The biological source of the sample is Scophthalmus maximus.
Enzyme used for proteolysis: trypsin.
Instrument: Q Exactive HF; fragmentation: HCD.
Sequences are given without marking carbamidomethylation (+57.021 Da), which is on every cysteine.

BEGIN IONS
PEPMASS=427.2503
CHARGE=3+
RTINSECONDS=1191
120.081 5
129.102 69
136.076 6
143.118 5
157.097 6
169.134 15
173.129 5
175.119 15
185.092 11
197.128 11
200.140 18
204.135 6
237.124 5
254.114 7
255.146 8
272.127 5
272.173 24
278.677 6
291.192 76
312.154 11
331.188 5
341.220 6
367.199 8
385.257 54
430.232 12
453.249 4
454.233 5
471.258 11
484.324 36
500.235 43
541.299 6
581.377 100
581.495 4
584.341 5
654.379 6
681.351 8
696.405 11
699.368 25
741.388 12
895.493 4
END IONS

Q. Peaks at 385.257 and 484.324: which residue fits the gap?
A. The gap amounts to 99.067; the matching residue is valine (V) at residue mass 99.068.

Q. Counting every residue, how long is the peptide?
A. Its length is 12 residues.

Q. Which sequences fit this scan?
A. AKPSSIDPVIPR (prob. 99%)

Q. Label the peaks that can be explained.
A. {"175.12": "y1", "272.17": "y2", "385.26": "y3", "484.32": "y4", "581.38": "y5", "291.19": "y5++", "696.41": "y6", "200.14": "b2", "471.26": "b5", "584.34": "b6", "699.37": "b7", "895.49": "b9", "255.15": "y2-NH3", "367.20": "b4-NH3", "453.25": "b5-H2O", "454.23": "b5-NH3", "681.35": "b7-H2O", "157.10": "int PS-CO", "169.13": "int PV-CO", "185.09": "int PS", "197.13": "int PV", "312.15": "int DPV", "500.24": "int PSSID"}

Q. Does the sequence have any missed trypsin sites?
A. No.

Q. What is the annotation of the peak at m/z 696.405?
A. The identity of the m/z 696.405 peak is y6: the last 6 residues (DPVIPR), charge 1+.